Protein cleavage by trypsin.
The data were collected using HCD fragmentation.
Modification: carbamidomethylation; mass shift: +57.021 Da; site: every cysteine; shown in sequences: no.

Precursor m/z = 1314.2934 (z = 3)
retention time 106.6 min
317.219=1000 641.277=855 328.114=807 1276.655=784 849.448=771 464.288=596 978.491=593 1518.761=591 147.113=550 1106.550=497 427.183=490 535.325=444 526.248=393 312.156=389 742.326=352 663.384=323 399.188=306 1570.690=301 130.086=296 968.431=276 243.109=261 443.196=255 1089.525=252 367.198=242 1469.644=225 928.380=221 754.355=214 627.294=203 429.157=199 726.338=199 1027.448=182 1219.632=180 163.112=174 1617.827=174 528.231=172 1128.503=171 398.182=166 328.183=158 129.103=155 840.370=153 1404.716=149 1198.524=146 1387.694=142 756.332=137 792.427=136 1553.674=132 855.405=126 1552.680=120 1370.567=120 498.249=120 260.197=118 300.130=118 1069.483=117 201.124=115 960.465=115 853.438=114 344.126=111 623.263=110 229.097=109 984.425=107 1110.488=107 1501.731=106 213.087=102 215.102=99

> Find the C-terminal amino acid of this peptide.
K, that is, lysine.

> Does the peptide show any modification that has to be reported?
None.

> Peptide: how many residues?
Residues: 36.

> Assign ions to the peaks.
  129.103 y1-H2O
  130.086 y1-NH3
  147.113 y1
  201.124 int(VT)
  213.087 int(DP)
  215.102 b2
  243.109 int(NQ)
  260.197 y2
  300.130 int(NQG)
  312.156 b3
  317.219 y3
  328.114 int(PDD)
  344.126 int(DPM)
  398.182 int(PWN)
  427.183 int(PDDV)
  443.196 b4
  464.288 y4
  526.248 int(PDDVV)
  535.325 y5
  627.294 int(PWNQT)
  641.277 int(PDDVVD)
  663.384 y6
  756.332 int(PWNQTE)
  792.427 y7
  840.370 b7
  849.448 y8
  968.431 b8
  978.491 y9
  1069.483 b9
  1089.525 y10-NH3
  1106.550 y10
  1198.524 b10
  1219.632 y11
  1276.655 y12
  1370.567 b12
  1387.694 y13-NH3
  1404.716 y13
  1469.644 b13
  1501.731 y14-NH3
  1518.761 y14
  1552.680 b14-H2O
  1553.674 b14-NH3
  1570.690 b14
  1617.827 y15

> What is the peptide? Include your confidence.
VDPMPWNQTEGDVTPDDVVDLVNQGLQEGEQAFGIK (99%)

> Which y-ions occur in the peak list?
y1, y2, y3, y4, y5, y6, y7, y8, y9, y10, y11, y12, y13, y14 and y15.

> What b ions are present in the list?
b2, b3, b4, b7, b8, b9, b10, b12, b13 and b14.

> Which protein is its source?
Adenosine deaminase (Ada, P03958, Mus musculus), residues 112 to 147.